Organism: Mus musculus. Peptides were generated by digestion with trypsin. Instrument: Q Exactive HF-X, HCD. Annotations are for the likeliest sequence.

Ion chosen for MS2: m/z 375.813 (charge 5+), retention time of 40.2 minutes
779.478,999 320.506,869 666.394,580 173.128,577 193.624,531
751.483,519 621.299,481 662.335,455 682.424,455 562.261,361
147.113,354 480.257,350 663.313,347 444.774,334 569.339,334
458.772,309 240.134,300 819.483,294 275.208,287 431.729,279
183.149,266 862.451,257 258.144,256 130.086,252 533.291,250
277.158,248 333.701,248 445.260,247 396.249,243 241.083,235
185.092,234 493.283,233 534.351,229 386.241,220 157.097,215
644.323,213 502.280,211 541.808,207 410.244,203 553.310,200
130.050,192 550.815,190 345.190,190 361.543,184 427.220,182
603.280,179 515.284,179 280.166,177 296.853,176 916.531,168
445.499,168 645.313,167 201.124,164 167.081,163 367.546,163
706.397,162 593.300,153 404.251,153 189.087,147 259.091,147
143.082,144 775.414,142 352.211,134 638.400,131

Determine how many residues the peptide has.
16 residues in total.

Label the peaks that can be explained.
| m/z | ion |
|---|---|
| 147.113 | y1+ |
| 275.208 | y2+ |
| 404.251 | y3+ |
| 533.291 | y4+ |
| 662.335 | y5+ |
| 775.414 | y6+ |
| 862.451 | y7+ |
| 431.729 | y7++ |
| 480.257 | y8++ |
| 320.506 | y8+++ |
| 553.310 | b5+ |
| 277.158 | b5++ |
| 666.394 | b6+ |
| 333.701 | b6++ |
| 779.478 | b7+ |
| 916.531 | b8+ |
| 458.772 | b8++ |
| 550.815 | b10++ |
| 367.546 | b10+++ |
| 130.086 | y1-NH3+ |
| 386.241 | y3-H2O+ |
| 193.624 | y3-H2O++ |
| 515.284 | y4-H2O+ |
| 258.144 | y4-H2O++ |
| 644.323 | y5-H2O+ |
| 645.313 | y5-NH3+ |
| 541.808 | b10-H2O++ |
| 183.149 | a2+ |
| 638.400 | a6+ |
| 751.483 | a7+ |
| 157.097 | internal-PS-CO |
| 167.081 | internal-PS-H2O |
| 173.128 | internal-SL-CO |
| 185.092 | internal-PS |
| 201.124 | internal-SL |
| 241.083 | internal-EE-H2O |
| 259.091 | internal-EE |
| 427.220 | internal-PSLE |

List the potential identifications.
{"PLARDLLHPSLEEEKK": 0.99}

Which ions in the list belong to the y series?
y1, y2, y3, y4, y5, y6, y7 and y8.